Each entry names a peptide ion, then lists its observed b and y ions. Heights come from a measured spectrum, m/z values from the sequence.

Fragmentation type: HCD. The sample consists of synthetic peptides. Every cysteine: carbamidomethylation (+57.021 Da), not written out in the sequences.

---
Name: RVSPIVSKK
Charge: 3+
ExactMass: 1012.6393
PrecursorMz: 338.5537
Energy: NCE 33
peaks:
- [147.113, 11.6, "y1"]
- [172.108, 0.3, "b3++"]
- [181.624, 0.3, "y3++"]
- [231.158, 0.7, "y4++"]
- [256.177, 8.7, "b2"]
- [275.208, 10.2, "y2"]
- [343.209, 100.0, "b3"]
- [362.240, 17.2, "y3"]
- [440.262, 2.3, "b4"]
- [461.308, 20.5, "y4"]
- [553.346, 10.4, "b5"]
- [574.392, 2.5, "y5"]
- [652.414, 0.3, "b6"]

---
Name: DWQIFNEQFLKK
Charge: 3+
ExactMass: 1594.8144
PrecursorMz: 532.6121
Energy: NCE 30
peaks:
- [147.113, 29.6, "y1"]
- [275.208, 36.5, "y2"]
- [302.114, 76.3, "b2"]
- [388.292, 15.9, "y3"]
- [430.172, 27.9, "b3"]
- [453.756, 27.3, "y7++"]
- [527.290, 100.0, "y8++"]
- [535.360, 30.3, "y4"]
- [543.256, 6.1, "b4"]
- [583.832, 96.2, "y9++"]
- [647.861, 60.2, "y10++"]
- [663.419, 23.1, "y5"]
- [792.461, 29.9, "y6"]
- [906.504, 62.5, "y7"]
- [1053.573, 74.4, "y8"]
- [1166.657, 5.7, "y9"]

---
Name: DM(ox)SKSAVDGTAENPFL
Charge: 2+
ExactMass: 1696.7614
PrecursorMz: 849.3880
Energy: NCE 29
peaks:
- [132.102, 1.8, "y1"]
- [263.070, 10.6, "b2"]
- [279.170, 23.3, "y2"]
- [350.102, 4.7, "b3"]
- [376.223, 100.0, "y3"]
- [478.197, 3.5, "b4"]
- [490.266, 17.2, "y4"]
- [504.719, 4.5, "b10++"]
- [540.237, 4.3, "b11++"]
- [565.229, 3.1, "b5"]
- [604.759, 7.0, "b12++"]
- [636.266, 7.5, "b6"]
- [661.780, 4.7, "b13++"]
- [690.346, 6.9, "y6"]
- [710.306, 7.0, "b14++"]
- [718.357, 24.7, "y14++"]
- [735.334, 17.2, "b7"]
- [850.361, 11.7, "b8"]
- [963.442, 2.6, "y9"]
- [1008.430, 7.5, "b10"]
- [1079.467, 5.9, "b11"]
- [1208.510, 10.4, "b12"]
- [1322.553, 23.0, "b13"]

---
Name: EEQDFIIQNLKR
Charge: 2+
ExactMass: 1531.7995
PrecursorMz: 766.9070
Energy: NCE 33
peaks:
- [175.119, 21.8, "y1"]
- [259.092, 8.7, "b2"]
- [303.214, 8.3, "y2"]
- [386.245, 2.2, "y6++"]
- [387.151, 5.1, "b3"]
- [416.298, 5.6, "y3"]
- [442.787, 2.5, "y7++"]
- [502.178, 9.2, "b4"]
- [516.322, 7.1, "y8++"]
- [530.341, 20.7, "y4"]
- [573.835, 3.3, "y9++"]
- [637.864, 7.8, "y10++"]
- [649.246, 9.2, "b5"]
- [658.399, 53.9, "y5"]
- [702.386, 3.1, "y11++"]
- [762.330, 5.0, "b6"]
- [771.484, 100.0, "y6"]
- [875.415, 1.4, "b7"]
- [884.568, 60.6, "y7"]
- [1031.636, 36.2, "y8"]
- [1146.663, 36.4, "y9"]
- [1274.722, 11.5, "y10"]

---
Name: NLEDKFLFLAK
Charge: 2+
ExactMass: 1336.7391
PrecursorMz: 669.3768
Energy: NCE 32
peaks:
- [147.113, 63.4, "y1"]
- [218.150, 85.5, "y2"]
- [228.134, 76.0, "b2"]
- [331.234, 37.5, "y3"]
- [357.177, 28.5, "b3"]
- [430.729, 0.6, "b7++"]
- [433.779, 6.4, "y7++"]
- [472.204, 12.0, "b4"]
- [478.302, 48.9, "y4"]
- [491.292, 12.7, "y8++"]
- [555.813, 24.2, "y9++"]
- [560.805, 3.2, "b9++"]
- [591.386, 31.1, "y5"]
- [600.299, 5.6, "b5"]
- [612.355, 48.0, "y10++"]
- [738.455, 56.9, "y6"]
- [747.367, 17.6, "b6"]
- [860.451, 24.7, "b7"]
- [866.550, 29.9, "y7"]
- [981.577, 60.4, "y8"]
- [1007.520, 31.5, "b8"]
- [1110.619, 100.0, "y9"]
- [1120.604, 14.7, "b9"]
- [1191.641, 6.6, "b10"]
- [1223.703, 2.5, "y10"]

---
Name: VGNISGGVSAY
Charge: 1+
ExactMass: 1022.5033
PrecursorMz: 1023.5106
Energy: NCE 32
peaks:
- [157.097, 9.1, "b2"]
- [182.081, 16.0, "y1"]
- [253.118, 11.8, "y2"]
- [271.140, 100.0, "b3"]
- [340.150, 19.1, "y3"]
- [384.224, 16.2, "b4"]
- [439.219, 4.9, "y4"]
- [471.256, 14.0, "b5"]
- [528.278, 11.7, "b6"]
- [553.262, 5.8, "y6"]
- [585.299, 28.2, "b7"]
- [640.294, 5.3, "y7"]
- [684.367, 16.4, "b8"]
- [753.378, 11.5, "y8"]
- [771.400, 5.4, "b9"]
- [842.437, 3.1, "b10"]

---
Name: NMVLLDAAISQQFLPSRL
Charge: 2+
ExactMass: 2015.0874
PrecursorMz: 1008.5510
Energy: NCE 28
peaks:
- [246.091, 29.1, "b2"]
- [288.203, 2.2, "y2"]
- [345.159, 52.2, "b3"]
- [375.235, 2.7, "y3"]
- [458.243, 18.6, "b4"]
- [472.288, 100.0, "y4"]
- [571.327, 4.5, "b5"]
- [585.372, 18.4, "y5"]
- [686.354, 4.1, "b6"]
- [732.440, 8.1, "y6"]
- [757.391, 5.7, "b7"]
- [828.428, 14.8, "b8"]
- [860.499, 8.3, "y7"]
- [941.512, 7.1, "b9"]
- [988.557, 9.8, "y8"]
- [1028.544, 1.5, "b10"]
- [1075.589, 40.8, "y9"]
- [1188.674, 22.9, "y10"]
- [1259.711, 19.1, "y11"]
- [1284.662, 2.3, "b12"]
- [1330.748, 15.4, "y12"]
- [1431.730, 3.0, "b13"]
- [1445.775, 26.2, "y13"]
- [1544.814, 0.9, "b14"]
- [1558.859, 16.9, "y14"]
- [1671.943, 13.4, "y15"]
- [1771.011, 1.6, "y16"]

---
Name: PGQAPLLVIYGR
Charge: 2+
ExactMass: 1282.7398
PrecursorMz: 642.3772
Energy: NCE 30
peaks:
- [155.081, 4.0, "b2"]
- [175.119, 1.2, "y1"]
- [232.140, 2.1, "y2"]
- [283.140, 44.3, "b3"]
- [354.177, 30.7, "b4"]
- [395.204, 4.8, "y3"]
- [451.230, 1.3, "b5"]
- [465.792, 5.1, "y8++"]
- [501.311, 0.9, "y9++"]
- [508.288, 8.7, "y4"]
- [564.314, 1.8, "b6"]
- [607.356, 10.0, "y5"]
- [677.398, 2.1, "b7"]
- [720.440, 8.0, "y6"]
- [776.466, 2.0, "b8"]
- [833.524, 4.5, "y7"]
- [889.551, 0.8, "b9"]
- [930.577, 100.0, "y8"]
- [1001.614, 22.9, "y9"]
- [1052.614, 0.3, "b10"]
- [1129.673, 3.5, "y10"]
- [1186.694, 12.5, "y11"]

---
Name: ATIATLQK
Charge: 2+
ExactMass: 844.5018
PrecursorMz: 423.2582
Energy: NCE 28
peaks:
- [147.113, 35.6, "y1"]
- [173.092, 54.1, "b2"]
- [275.171, 10.4, "y2"]
- [286.176, 10.0, "b3"]
- [337.216, 14.8, "y6++"]
- [388.255, 6.5, "y3"]
- [489.303, 32.7, "y4"]
- [560.340, 100.0, "y5"]
- [673.424, 97.6, "y6"]